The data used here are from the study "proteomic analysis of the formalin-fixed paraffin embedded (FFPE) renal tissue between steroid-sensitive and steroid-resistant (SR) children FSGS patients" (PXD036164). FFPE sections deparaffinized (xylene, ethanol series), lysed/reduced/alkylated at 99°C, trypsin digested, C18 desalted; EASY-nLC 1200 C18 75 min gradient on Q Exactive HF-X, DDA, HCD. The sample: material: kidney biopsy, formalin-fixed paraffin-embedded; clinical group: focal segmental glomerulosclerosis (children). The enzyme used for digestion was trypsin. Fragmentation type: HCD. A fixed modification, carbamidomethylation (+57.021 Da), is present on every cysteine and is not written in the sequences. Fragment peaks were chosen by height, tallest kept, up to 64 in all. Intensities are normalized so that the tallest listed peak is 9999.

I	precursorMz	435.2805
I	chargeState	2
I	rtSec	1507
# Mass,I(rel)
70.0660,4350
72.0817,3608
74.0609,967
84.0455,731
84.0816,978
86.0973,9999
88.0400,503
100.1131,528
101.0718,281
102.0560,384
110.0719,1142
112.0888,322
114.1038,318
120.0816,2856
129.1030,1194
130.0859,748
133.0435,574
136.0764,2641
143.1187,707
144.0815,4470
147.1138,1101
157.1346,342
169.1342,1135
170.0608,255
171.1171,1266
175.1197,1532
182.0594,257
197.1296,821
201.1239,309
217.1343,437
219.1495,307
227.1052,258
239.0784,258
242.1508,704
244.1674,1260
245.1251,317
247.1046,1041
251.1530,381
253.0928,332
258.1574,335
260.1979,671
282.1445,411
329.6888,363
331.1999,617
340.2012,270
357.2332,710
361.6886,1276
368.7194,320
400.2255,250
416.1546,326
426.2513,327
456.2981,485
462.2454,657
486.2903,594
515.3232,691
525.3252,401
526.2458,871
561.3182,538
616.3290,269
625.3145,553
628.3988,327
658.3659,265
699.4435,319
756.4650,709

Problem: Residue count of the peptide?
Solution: The peptide has 9 residues.

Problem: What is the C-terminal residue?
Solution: It is lysine (K).

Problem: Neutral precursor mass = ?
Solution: That works out to 868.546 Da: (m/z − 1.00728) × 2.

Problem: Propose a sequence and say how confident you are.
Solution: LGALALSPK (high)

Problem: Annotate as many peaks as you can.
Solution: 70.0660 imm(P), 84.0816 imm(K-NH3), 86.0973 imm(L/I), 129.1030 y1-H2O, 130.0859 y1-NH3, 143.1187 a2, 147.1138 y1, 242.1508 b3, 244.1674 y2, 331.1999 y3, 515.3232 y5, 699.4435 y7, 756.4650 y8

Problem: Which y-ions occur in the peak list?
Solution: y1, y2, y3, y5, y7 and y8.